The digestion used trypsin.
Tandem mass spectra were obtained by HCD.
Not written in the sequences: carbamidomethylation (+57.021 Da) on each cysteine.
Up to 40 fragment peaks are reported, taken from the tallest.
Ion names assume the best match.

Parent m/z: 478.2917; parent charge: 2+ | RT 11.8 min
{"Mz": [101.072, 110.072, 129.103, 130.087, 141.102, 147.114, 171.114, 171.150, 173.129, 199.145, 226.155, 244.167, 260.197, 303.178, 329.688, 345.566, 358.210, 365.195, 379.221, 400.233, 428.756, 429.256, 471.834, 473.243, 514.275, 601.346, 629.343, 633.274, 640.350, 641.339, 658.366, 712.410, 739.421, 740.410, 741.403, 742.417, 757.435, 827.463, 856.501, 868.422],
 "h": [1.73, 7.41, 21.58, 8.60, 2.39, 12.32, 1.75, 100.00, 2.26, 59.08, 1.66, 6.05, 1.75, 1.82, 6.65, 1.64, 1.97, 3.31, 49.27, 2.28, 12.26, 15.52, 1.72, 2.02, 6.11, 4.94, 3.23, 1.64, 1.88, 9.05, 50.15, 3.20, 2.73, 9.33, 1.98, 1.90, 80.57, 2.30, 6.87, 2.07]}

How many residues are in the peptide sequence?
9 residues in total.

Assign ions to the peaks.
147.114,y1+ +K
244.167,y2+ +P
358.210,y3+ +N
601.346,y5+ +SR
658.366,y6+ +G
329.688,y6++
757.435,y7+ +V
379.221,y7++
856.501,y8+ +V
428.756,y8++
199.145,b2+ +VV
712.410,b7+
129.103,y1-H2O+
130.087,y1-NH3+
226.155,y2-H2O+
640.350,y6-H2O+
641.339,y6-NH3+
739.421,y7-H2O+
740.410,y7-NH3+
171.150,a2+
400.233,int VGSR

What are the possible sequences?
1. VVVGSRNPK | 99%